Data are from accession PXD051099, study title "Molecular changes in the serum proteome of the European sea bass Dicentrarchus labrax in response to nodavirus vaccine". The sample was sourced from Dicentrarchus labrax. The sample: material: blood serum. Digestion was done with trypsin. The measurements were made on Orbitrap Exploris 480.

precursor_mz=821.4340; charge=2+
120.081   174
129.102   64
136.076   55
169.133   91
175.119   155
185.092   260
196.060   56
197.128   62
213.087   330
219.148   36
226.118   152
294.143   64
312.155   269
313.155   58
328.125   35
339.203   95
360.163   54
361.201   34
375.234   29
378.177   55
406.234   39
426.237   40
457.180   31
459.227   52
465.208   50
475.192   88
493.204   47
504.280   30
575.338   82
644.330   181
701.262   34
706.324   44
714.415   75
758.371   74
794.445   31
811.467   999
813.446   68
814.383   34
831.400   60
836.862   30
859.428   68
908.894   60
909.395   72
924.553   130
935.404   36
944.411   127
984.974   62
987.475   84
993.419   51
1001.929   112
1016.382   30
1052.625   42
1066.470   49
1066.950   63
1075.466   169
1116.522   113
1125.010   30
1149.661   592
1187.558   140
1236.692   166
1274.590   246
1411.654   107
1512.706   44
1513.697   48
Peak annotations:
m/z 175.119: y1 +R
m/z 375.234: y3 +TV
m/z 504.280: y4 +E
m/z 714.415: y6 +PI
m/z 811.467: y7 +P
m/z 924.553: y8 +L
m/z 1149.661: y10 +PQ
m/z 575.338: y10++
m/z 1236.692: y11 +S
m/z 493.204: b6
m/z 831.400: b9 +PQL
m/z 794.445: y7-NH3
m/z 475.192: b6-H2O
m/z 465.208: a6
m/z 339.203: int(PQL)
m/z 426.237: int(SPQL)
m/z 120.081: imm. F
Best candidate: GGSGFSPQLPPIETVR
Match confidence: very strong
Modifications: none; Chemical formula: C73H116N20O23; Monoisotopic mass: 1640.8522 Da; Error: +0.7 ppm; Cleavages seen: 8 of 15; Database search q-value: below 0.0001; Precursor neutral mass: 1640.853 Da; Stretches of unproven order: G1-F5, P7-Q8, P11-I12, T14-V15
Probable second peptide in the scan: DPVFDAGSC[Carbamidomethyl]THSAEQTNPWWR, charge 3, m/z 821.03; its peaks: b2 213.087, b3 312.155, y2 361.201, b4 459.227, y4 644.330, y5 758.371, y7 987.475, y8 1116.522, y9 1187.558, y10 1274.590, y11 1411.654, y12 1512.706